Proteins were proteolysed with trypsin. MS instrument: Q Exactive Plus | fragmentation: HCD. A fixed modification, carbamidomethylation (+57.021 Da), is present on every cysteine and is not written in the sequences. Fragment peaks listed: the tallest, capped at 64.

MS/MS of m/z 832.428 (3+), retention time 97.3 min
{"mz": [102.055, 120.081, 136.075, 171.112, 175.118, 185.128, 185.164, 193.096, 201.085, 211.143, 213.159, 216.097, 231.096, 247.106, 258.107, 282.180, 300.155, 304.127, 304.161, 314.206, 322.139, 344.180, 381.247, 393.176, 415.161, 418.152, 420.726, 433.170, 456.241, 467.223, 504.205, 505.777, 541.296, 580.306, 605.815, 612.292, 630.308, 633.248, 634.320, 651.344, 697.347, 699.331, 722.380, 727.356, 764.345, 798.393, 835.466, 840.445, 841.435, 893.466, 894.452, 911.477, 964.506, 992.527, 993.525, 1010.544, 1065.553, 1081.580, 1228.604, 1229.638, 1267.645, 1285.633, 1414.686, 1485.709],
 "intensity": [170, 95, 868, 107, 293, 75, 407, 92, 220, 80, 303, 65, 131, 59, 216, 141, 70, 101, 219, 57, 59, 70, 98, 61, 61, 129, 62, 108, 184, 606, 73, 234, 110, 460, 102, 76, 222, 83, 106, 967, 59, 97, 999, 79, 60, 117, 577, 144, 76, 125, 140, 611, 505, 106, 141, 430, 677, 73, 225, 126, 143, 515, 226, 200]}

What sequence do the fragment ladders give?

Given a precursor m/z of 832.428 and a charge of 3+, the neutral mass equals 2494.262 Da.

Reading from the C-terminal end, the y series starts at water plus a proton (19.018):
y1 175.118: +156.100 = R
y2 304.161: +129.043 = E
y3 467.223: +163.062 = Y
y4 580.306: +113.083 = L/I
y5 651.344: +71.038 = A
y6 722.380: +71.036 = A
y7 835.466: +113.086 = L/I
y8 964.506: +129.040 = E
y9 1065.553: +101.047 = T
y10 1228.604: +163.051 = Y
y11 1285.633: +57.029 = G
y12 1414.686: +129.053 = E
y13 1485.709: +71.023 = A
Step from the last y ion to MH+: 1009.56 = a gap, not read here

b ladder, starting at 1.007 for a proton, read from the N-terminus:
b2 213.159: +212.152 = a mass that would fit L/I + V
b3 314.206: +101.047 = T
b? 630.308: +316.102 = a gap, not read here
b? 727.356: +97.048 = P
b? 840.445: +113.089 = L/I
b? 911.477: +71.032 = A
b? 1010.544: +99.067 = V
b? 1081.580: +71.036 = A
b? 1267.645: +186.065 = a mass that would fit W, or A + D, or E + G

The steps fix [212.152 Da]T[316.102 Da]PLAVAEGYTELAALYER, where a mass stands for residues that they leave open. Leu and Ile weigh the same, so both are written L.

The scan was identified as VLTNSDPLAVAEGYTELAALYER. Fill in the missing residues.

212.152 = VL (calculated 212.152)
316.102 = NSD (calculated 316.102)
Its calculated mass is 2494.259 Da, and the precursor gives 2494.262.

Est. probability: 99%
Annotated peaks: 722.380 = y6, 651.344 = y5, 136.075 = immonium Y, 1065.553 = y9, 911.477 = b9, 467.223 = y3, 835.466 = y7, 1285.633 = y11, 964.506 = y8, 580.306 = y4, 1010.544 = b10, 185.164 = a2, 213.159 = b2, 175.118 = y1, 1414.686 = y12, 1228.604 = y10, 630.308 = b6, 201.085 = int AE, 304.161 = y2, 258.107 = int AEG, 1485.709 = y13, 102.055 = immonium E, 840.445 = b8, 1267.645 = b13, 993.525 = b10-NH3, 282.180 = int PLA, 894.452 = b9-NH3, 231.096 = int TE, 418.152 = int TNSD, 893.466 = b9-H2O, 171.112 = int AV, 634.320 = y5-NH3, 992.527 = b10-H2O, 304.127 = int GYT-H2O, 381.247 = int PLAV, 699.331 = y12-NH3²⁺, 211.143 = int PL, 727.356 = b7, 612.292 = b6-H2O, 185.128 = int LA, 1081.580 = b11, 344.180 = int TEL, 300.155 = int VAE, 216.097 = int TN, 322.139 = int GYT, 314.206 = b3